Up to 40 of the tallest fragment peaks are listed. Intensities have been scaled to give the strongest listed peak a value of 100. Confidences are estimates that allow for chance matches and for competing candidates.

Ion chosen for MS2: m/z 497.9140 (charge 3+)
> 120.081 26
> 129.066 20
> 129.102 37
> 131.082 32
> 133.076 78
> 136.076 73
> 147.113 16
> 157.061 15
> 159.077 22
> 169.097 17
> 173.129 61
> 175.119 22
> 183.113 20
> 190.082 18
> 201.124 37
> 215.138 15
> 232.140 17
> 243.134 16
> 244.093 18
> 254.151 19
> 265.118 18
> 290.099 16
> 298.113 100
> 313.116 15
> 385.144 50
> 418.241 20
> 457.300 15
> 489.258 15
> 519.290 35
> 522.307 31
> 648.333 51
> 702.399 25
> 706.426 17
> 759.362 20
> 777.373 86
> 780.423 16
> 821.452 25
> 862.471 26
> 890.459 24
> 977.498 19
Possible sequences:
* ASLENSLEETK[+58.0055]GR [0.75]
* anything else [0.25]
Observed mass: 1490.720 Da
Fragment annotation: 777.373: y6, 648.333: y5, 519.290: y4, 131.082: a2, 890.459: y7, 175.119: y1, 159.077: b2, 759.362: y6-H2O, 418.241: y3, 977.498: y8, 254.151: b3-H2O, 232.140: y2

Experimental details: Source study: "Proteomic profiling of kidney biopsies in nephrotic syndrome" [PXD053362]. The sample was prepared from Homo sapiens. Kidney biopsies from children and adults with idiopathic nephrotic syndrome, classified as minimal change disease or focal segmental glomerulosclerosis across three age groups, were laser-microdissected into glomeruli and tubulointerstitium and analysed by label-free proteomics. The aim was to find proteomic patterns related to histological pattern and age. For digestion, trypsin was used. Instrument: Orbitrap Exploris 480, HCD.